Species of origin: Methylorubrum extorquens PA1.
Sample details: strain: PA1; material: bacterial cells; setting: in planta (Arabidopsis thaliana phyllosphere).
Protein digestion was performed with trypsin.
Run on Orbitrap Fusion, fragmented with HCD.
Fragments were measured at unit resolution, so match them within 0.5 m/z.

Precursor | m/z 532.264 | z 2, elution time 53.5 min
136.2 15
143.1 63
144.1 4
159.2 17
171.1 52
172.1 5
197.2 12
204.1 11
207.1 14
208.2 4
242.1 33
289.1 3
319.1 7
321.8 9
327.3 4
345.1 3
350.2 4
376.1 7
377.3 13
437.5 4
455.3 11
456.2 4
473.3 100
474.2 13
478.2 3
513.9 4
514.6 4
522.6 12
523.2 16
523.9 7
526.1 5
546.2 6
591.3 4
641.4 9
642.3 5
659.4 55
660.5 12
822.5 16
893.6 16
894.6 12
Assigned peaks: {"y(2) +GK": 204.1, "y(3) +D": 319.1, "y(4) +G": 376.1, "y(5) +P": 473.3, "y(6) +W": 659.4, "y(7) +Y": 822.5, "y(8) +A": 893.6, "b(2) +GL": 171.1, "b(3) +A": 242.1, "b(5) +YW": 591.3, "y(5)-H2O": 455.3, "y(6)-H2O": 641.4, "a(2)": 143.1, "a(4)": 377.3, "precursor-H2O 2+": 523.2, "imm Y": 136.2, "imm W": 159.2, "y(5) iso1": 474.2, "y(6) iso1": 660.5, "y(8) iso1": 894.6}
Peptide: GLAYWPGDGK
Match probability: 0.99
PTMs: none
Chemical formula: C50H70N12O14
Monoisotopic mass: 1062.5134 Da